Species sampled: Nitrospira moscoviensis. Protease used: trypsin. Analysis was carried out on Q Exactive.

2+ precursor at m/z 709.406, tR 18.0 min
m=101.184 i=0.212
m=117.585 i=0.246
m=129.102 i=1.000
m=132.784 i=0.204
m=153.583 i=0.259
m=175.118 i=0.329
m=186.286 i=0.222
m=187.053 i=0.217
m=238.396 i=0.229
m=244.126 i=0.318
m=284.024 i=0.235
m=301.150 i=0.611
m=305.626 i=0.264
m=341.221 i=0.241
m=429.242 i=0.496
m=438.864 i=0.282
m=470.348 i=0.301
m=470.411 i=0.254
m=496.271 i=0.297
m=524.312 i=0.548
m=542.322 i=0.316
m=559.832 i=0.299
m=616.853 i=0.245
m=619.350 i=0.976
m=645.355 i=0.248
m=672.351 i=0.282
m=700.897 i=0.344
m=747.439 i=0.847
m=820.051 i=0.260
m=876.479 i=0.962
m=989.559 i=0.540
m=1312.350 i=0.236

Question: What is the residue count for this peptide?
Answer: Residue count: 12.

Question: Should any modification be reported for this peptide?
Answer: No modifications to list.

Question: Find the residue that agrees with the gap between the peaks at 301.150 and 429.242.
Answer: The match is lysine (K): gap 128.092, residue mass 128.095.

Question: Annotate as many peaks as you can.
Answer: 175.118: y1, 619.350: y5, 747.439: y6, 876.479: y7, 989.559: y8, 616.853: y10(2+), 645.355: y11(2+), 301.150: b3, 429.242: b4, 542.322: b5, 524.312: b5-18, 700.897: precursor-17(2+), 244.126: internal DK

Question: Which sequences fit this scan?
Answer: KGDKLEKPVTFR (0.99)